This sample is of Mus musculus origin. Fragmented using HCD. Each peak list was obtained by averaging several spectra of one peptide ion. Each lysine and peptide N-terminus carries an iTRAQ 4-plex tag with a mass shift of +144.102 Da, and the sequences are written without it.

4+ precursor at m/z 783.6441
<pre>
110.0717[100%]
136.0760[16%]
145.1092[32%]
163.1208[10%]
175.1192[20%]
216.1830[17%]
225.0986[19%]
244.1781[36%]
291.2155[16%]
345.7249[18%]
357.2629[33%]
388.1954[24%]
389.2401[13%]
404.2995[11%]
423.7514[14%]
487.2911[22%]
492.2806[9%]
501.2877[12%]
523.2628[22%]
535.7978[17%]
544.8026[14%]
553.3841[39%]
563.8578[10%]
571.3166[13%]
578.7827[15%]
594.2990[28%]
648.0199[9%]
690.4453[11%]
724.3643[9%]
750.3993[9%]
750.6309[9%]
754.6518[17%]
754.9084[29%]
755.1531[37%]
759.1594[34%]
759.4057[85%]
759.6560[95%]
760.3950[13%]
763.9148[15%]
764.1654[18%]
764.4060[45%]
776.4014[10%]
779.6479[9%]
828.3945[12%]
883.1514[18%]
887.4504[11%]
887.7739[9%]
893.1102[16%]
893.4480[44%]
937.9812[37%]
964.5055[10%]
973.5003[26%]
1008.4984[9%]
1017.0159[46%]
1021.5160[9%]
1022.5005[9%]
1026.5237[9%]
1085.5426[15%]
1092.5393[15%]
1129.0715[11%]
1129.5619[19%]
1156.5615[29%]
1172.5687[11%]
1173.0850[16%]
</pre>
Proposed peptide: VIPVHSSHSAPIRPSYS(+79.97)AQEGLAGYQR (confidence 65%); VIPVHSSHSAPIRPS(+79.97)YSAQEGLAGYQR (confidence 25%)
The peaks do not settle the modification site.
From protein: Tensin-1 (Tns1, E9Q0S6)
Residues: 738-764
Assignments (best match): y1 = 175.1192 | y4 = 523.2628 | y5 = 594.2990 | y7 = 764.4060 | y8 = 893.4480 | y9 = 1021.5160 | y10 = 1092.5393 | b1 = 244.1781 | b2 = 357.2629 | b4 = 553.3841 | b5 = 690.4453 | b5^2 = 345.7249 | b6^2 = 389.2401 | b8^2 = 501.2877 | b9^2 = 544.8026 | y17-98^2 = 937.9812 | y18-98^2 = 973.5003 | y19-98^2 = 1017.0159 | y20-98^2 = 1085.5426 | y22-98^2 = 1172.5687 | b7-18^2 = 423.7514 | b8-18^2 = 492.2806 | b9-18^2 = 535.7978 | b10-18^2 = 571.3166 | a1 = 216.1830 | int. HS = 225.0986 | immonium H = 110.0717 | immonium Y = 136.0760 | cleaved tag = 145.1092 | y22-98^2+i = 1173.0850